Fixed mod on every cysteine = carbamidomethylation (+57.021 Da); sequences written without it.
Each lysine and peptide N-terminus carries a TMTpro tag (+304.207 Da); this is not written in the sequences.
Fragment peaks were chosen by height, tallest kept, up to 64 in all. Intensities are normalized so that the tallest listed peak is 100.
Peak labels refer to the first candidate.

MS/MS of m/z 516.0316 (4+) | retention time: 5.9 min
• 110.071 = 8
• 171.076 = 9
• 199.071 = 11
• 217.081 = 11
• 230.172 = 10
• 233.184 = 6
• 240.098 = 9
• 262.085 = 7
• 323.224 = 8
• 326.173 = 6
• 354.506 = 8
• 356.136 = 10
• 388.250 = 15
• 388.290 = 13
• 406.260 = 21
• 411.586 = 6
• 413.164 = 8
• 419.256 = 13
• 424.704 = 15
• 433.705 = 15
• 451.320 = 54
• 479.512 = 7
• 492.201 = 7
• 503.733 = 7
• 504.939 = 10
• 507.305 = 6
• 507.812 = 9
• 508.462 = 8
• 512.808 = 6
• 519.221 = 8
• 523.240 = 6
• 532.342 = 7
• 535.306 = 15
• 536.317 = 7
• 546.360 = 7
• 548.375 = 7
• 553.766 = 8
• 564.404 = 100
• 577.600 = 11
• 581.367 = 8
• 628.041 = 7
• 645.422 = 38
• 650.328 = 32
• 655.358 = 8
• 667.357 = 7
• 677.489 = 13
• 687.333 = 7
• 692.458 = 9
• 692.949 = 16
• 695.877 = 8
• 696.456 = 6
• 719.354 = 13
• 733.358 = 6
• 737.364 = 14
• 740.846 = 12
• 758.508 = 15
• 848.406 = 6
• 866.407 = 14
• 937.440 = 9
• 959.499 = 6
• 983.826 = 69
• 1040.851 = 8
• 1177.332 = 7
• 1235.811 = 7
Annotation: 451.320 -> y1+ +K; 564.404 -> y2+ +I; 677.489 -> y3+ +I; 406.260 -> b1+ +T; 535.306 -> b2+ +E; 650.328 -> b3+ +D; 737.364 -> b4+ +S; 866.407 -> b5+ +E; 937.440 -> b6+ +A; 719.354 -> b4-H2O+; 507.305 -> a2+
Sequence: TEDSEASTCVIIK
Confidence: 99%
Competing matches: none close
Modifications: only the fixed ones
Formula: C75[13C]14H151N17[15N]4O31S
Theoretical neutral mass: 2060.0957 Da
Error: +0.8 ppm
Bond coverage: 9 of 12
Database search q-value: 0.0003
Organism: Homo sapiens
Observed mass: 2060.097 Da
Order not shown by the fragments: S7-V10

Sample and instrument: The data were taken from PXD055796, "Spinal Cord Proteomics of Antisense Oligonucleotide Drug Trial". Source species: Homo sapiens. Sample conditions: run type: fraction series; material: spinal cord tissue; extract: high-pH reversed-phase peptide fraction; fraction: 62. Proteolysis was carried out with trypsin. Fragmentation was carried out by HCD, with Orbitrap Astral as the instrument.